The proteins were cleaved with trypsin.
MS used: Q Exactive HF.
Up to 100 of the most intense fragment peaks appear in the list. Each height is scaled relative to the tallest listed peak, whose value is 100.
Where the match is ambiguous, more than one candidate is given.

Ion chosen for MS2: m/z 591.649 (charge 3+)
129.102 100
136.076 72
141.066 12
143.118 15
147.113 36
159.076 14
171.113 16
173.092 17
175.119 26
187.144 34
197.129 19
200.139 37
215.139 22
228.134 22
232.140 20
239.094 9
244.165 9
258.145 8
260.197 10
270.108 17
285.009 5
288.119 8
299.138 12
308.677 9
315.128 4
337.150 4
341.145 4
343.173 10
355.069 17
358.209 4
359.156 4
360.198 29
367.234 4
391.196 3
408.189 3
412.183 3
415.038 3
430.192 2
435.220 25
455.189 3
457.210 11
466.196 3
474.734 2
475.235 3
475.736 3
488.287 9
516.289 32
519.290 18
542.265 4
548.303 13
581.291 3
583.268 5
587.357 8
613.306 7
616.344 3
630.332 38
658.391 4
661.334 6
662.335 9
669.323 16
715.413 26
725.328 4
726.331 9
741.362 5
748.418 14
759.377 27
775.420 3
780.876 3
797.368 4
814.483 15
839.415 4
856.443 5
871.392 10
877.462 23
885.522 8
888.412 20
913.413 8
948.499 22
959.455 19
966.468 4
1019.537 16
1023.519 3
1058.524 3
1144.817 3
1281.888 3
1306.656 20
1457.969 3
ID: NIKYPVVAEENGVQGR
Confidence in the match: 99%
Mods: none; Elemental formula: C77H125N23O25; Theoretical neutral mass: 1771.9217 Da; Cleavages seen: 12 of 15; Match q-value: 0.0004; Neutral mass: 1771.925 Da
Marked peaks: 136.076 is immonium Y | 630.332 is y6+ | 200.139 is a2+ | 516.289 is y5+ | 360.198 is y3+ | 759.377 is y7+ | 715.413 is b6+ | 175.119 is y1+ | 228.134 is b2+ | 888.412 is y8+ | 232.140 is y2+ | 959.455 is y9+ | 519.290 is b4+ | 814.483 is b7+ | 343.173 is y3-NH3+ | 871.392 is y8-NH3+ | 308.677 is b5++ | 488.287 is internal KYPV | 885.522 is b8+ | 613.306 is y6-NH3+ | 741.362 is y7-H2O+ | 358.209 is b6++ | 367.234 is internal PVVA | 616.344 is b5+ | 1058.524 is y10+